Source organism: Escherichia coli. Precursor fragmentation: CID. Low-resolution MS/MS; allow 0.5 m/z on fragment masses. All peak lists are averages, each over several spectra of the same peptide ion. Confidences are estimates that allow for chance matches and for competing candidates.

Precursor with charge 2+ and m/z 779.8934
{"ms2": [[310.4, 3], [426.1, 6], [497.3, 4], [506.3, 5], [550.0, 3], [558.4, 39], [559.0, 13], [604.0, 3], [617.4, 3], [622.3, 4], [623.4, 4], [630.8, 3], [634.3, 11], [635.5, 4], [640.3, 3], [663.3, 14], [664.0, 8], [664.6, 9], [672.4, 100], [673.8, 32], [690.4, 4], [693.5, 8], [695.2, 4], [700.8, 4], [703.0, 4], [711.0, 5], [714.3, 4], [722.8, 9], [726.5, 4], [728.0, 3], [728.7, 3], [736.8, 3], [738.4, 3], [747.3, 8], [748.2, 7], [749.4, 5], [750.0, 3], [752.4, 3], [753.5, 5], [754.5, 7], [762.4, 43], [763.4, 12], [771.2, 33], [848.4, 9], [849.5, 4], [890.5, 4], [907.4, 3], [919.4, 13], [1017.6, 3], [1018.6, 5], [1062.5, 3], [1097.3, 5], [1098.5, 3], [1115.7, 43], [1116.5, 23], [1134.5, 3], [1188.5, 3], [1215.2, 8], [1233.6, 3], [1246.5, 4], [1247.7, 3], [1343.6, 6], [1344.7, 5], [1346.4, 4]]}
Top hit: NTPMPVATLHAVNGH (99%)
Bond coverage: 11 of 14; From protein: Peptide methionine sulfoxide reductase MsrA (msrA, P0A744); Position in protein: 20-34
Annotation:
m/z 497.3: y5
m/z 634.3: y6
m/z 747.3: y7
m/z 848.4: y8
m/z 919.4: y9
m/z 1018.6: y10
m/z 1115.7: y11
m/z 558.4: y11²⁺
m/z 1246.5: y12
m/z 1343.6: y13
m/z 672.4: y13²⁺
m/z 722.8: y14²⁺
m/z 640.3: b6
m/z 1062.5: b10
m/z 673.8: b13²⁺
m/z 663.3: y13-H2O²⁺
m/z 622.3: b6-H2O
m/z 907.4: b9-H2O
m/z 771.2: precursor-H2O²⁺
m/z 849.5: y8 isotope
m/z 1247.7: y12 isotope
m/z 1344.7: y13 isotope